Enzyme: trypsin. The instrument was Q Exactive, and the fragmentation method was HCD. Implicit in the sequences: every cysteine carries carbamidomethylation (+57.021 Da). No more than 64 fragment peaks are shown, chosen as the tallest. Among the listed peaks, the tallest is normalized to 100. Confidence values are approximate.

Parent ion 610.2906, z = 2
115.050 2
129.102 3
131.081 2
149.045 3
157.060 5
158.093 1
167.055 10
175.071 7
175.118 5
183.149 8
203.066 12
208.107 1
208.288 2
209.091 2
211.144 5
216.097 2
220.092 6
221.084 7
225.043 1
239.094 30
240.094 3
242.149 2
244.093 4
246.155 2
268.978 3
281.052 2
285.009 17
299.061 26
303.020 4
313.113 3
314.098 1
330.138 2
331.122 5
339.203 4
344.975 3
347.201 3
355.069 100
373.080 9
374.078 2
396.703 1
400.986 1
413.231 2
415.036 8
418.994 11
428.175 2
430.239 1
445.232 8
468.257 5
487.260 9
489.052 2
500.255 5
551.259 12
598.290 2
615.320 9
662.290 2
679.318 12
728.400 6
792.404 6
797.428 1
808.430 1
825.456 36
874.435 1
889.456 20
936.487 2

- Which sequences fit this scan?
  SDQPLQGM(ox)TAR (confident, 99%)

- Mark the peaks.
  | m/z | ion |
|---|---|
| 825.456 | y8-CH4SO |
| 889.456 | y8 |
| 203.066 | b2 |
| 551.259 | y5 |
| 679.318 | y6 |
| 487.260 | y5-CH4SO |
| 615.320 | y6-CH4SO |
| 445.232 | y8^2 |
| 175.071 | a2 |
| 792.404 | y7 |
| 728.400 | y7-CH4SO |
| 500.255 | y9-H2O^2 |
| 175.118 | y1 |
| 331.122 | b3 |
| 339.203 | internal-QPL |
| 313.113 | b3-H2O |
| 347.201 | y3 |
| 246.155 | y2 |
| 662.290 | y6-NH3 |
| 413.231 | y8-CH4SO^2 |
| 428.175 | b4 |
| 158.093 | y1-NH3 |
| 314.098 | b3-NH3 |
| 396.703 | y7^2 |
| 430.239 | y4-CH4SO |

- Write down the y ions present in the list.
  y1, y2, y3, y5, y6, y7 and y8.

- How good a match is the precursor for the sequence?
  With a calculated m/z of 610.2904, the error comes to +0.3 ppm.

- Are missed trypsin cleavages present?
  No missed sites.